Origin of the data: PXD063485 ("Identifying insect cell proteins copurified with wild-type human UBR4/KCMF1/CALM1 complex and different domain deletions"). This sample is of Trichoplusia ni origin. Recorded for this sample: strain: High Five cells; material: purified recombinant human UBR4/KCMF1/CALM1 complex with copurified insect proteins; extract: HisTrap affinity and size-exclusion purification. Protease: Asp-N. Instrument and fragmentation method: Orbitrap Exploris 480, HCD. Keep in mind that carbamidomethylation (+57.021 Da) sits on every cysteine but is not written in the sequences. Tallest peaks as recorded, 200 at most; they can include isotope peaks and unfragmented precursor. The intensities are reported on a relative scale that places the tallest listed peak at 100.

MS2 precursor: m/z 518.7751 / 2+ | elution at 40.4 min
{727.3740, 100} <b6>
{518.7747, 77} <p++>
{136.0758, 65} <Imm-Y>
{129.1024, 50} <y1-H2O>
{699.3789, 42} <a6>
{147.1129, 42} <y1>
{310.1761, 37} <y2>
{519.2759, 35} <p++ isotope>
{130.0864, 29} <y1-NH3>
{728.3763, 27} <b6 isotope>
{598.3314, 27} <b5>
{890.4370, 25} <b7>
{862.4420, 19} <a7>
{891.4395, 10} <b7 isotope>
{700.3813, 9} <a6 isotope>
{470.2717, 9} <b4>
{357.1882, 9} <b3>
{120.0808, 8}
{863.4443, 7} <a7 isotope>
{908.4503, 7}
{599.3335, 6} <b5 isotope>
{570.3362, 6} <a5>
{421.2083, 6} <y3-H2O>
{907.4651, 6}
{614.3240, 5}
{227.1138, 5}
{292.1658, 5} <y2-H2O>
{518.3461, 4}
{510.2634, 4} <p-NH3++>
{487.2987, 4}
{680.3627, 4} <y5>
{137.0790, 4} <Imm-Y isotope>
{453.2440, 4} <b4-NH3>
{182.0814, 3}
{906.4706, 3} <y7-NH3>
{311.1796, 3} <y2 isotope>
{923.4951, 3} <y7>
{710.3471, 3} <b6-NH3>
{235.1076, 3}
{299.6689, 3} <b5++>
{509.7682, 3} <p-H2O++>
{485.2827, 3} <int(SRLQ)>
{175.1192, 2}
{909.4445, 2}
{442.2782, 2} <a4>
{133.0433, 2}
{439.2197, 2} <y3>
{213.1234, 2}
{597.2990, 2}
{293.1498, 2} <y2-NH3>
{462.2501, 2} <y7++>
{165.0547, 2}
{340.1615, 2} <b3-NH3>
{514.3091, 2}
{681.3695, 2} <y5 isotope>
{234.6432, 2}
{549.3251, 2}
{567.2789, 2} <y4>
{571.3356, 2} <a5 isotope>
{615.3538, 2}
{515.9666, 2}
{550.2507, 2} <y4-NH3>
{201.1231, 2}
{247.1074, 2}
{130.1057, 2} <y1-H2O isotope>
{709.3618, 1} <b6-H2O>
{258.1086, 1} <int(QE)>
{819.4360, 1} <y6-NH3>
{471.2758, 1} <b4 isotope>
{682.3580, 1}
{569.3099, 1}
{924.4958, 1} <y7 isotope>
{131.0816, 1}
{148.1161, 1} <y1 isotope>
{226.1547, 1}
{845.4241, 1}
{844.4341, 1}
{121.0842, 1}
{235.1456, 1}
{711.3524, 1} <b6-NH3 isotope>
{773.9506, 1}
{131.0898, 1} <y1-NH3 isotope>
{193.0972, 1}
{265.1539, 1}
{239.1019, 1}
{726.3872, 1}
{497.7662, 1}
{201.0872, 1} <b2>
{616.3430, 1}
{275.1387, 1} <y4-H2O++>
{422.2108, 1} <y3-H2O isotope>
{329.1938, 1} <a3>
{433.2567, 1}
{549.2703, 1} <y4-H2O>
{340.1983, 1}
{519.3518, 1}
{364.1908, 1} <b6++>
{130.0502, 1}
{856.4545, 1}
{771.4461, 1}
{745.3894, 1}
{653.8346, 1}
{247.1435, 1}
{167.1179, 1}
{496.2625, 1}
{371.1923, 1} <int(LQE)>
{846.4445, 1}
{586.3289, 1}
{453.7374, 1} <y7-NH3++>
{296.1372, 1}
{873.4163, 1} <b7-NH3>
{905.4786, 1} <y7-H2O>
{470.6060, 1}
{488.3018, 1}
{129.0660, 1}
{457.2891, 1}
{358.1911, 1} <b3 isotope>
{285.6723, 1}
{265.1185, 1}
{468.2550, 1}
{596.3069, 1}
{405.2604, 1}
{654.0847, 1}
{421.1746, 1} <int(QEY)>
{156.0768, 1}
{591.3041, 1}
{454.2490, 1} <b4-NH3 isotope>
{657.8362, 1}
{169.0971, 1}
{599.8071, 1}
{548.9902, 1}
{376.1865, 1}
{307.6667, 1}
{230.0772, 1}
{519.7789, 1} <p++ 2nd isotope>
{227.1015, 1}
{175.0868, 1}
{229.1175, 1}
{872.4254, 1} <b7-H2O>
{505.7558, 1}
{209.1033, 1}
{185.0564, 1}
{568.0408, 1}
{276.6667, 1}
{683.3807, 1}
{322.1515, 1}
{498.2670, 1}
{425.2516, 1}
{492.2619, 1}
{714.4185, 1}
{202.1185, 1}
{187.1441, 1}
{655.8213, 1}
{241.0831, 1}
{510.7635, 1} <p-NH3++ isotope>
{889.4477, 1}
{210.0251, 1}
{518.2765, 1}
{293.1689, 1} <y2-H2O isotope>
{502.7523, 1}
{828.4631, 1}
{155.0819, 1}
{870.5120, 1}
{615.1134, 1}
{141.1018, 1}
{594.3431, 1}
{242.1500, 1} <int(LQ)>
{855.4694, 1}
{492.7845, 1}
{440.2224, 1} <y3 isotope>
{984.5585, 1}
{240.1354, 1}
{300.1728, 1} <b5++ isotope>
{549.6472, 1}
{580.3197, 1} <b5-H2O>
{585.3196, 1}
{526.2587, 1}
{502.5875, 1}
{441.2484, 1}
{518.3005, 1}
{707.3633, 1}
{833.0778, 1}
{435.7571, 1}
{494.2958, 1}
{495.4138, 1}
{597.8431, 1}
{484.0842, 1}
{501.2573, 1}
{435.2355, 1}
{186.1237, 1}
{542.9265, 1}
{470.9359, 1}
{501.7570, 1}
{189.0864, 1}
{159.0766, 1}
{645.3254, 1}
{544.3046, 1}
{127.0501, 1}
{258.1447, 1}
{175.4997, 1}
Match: [Acetyl]-ASRLQEYK
Chance of being right: 99%
Alternatives: none in contention
Modifications: acetylation on the N-terminus
Elemental formula: C45H73N13O15
Calculated monoisotopic mass: 1035.5349 Da
Error: +0.7 ppm
Matched intensity: 82%
Backbone bonds with an ion: 7 of 7
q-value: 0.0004
Source protein: Receptor expression-enhancing protein (LOC113496064, A0A7E5VRJ7)
Order not shown by the fragments: none